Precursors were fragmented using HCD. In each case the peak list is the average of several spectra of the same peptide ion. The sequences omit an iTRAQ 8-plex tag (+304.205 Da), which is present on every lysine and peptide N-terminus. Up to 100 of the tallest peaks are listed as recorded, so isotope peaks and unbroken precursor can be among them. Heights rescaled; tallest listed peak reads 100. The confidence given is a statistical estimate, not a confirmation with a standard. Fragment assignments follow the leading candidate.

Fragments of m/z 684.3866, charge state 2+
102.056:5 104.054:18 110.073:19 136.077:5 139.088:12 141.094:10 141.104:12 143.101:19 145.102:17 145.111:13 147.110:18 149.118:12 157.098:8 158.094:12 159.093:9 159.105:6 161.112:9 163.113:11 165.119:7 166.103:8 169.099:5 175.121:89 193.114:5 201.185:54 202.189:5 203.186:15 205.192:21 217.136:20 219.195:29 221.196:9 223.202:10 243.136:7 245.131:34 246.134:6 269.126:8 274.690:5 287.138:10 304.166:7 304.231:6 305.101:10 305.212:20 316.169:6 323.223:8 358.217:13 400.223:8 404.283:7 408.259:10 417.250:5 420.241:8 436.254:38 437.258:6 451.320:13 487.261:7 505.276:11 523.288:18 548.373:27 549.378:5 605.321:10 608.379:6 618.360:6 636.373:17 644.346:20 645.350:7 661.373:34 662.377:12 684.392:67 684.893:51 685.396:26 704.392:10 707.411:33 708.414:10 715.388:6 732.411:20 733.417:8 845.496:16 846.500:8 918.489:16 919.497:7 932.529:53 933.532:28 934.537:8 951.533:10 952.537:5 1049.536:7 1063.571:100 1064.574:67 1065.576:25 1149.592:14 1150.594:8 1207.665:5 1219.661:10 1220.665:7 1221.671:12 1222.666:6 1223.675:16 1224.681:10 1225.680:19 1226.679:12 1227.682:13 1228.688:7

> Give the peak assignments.
175.121 = y1 | 304.166 = y2 | 417.250 = y3 | 661.373 = y5 | 732.411 = y6 | 845.496 = y7 | 932.529 = y8 | 436.254 = b1 | 523.288 = b2 | 636.373 = b3 | 707.411 = b4 | 951.533 = b6 | 158.094 = y1-NH3 | 287.138 = y2-NH3 | 400.223 = y3-NH3 | 644.346 = y5-NH3 | 715.388 = y6-NH3 | 505.276 = b2-H2O | 618.360 = b3-H2O | 408.259 = a1 | 608.379 = a3 | 684.392 = precursor++ | 316.169 = int(APF) | 358.217 = int(PFI) | 487.261 = int(PFIE) | 102.056 = imm E | 104.054 = imm M | 305.212 = intact tag | 437.258 = b1 isotope | 645.350 = y5-NH3 isotope | 662.377 = y5 isotope | 684.893 = precursor++ isotope | 685.396 = precursor++ 2nd isotope | 708.414 = b4 isotope | 733.417 = y6 isotope | 846.500 = y7 isotope | 933.532 = y8 isotope | 934.537 = y8 2nd isotope | 952.537 = b6 isotope

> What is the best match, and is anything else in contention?
MSLAPFIER
Estimated probability: 0.99

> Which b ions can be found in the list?
b1, b2, b3, b4 and b6.

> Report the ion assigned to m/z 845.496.
mz=845.496; ion=y7; description=the last 7 residues (LAPFIER), charge 1+